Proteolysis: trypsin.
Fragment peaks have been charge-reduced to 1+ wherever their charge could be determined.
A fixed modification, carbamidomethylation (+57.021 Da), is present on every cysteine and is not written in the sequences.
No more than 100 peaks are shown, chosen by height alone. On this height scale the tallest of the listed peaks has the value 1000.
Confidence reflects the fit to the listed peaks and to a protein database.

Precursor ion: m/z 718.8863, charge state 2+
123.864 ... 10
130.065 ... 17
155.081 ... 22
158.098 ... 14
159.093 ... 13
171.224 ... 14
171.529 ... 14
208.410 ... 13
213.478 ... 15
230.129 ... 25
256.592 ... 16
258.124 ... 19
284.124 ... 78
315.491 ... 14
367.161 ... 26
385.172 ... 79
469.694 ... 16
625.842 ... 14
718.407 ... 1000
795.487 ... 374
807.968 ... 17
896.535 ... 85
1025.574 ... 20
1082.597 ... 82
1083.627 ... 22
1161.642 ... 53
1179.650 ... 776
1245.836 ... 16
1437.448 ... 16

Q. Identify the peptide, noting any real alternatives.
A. WAPGETPAQVRPK
Confidence: 99%
Other contenders: none found

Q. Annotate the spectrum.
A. 795.49: y7, 896.54: y8, 1025.57: y9, 1082.60: y10, 1179.65: y11, 625.84: y12++, 258.12: b2, 1161.64: y11-H2O, 230.13: a2, 155.08: int(PG), 284.12: int(PGE), 385.17: int(PGET), 159.09: immonium W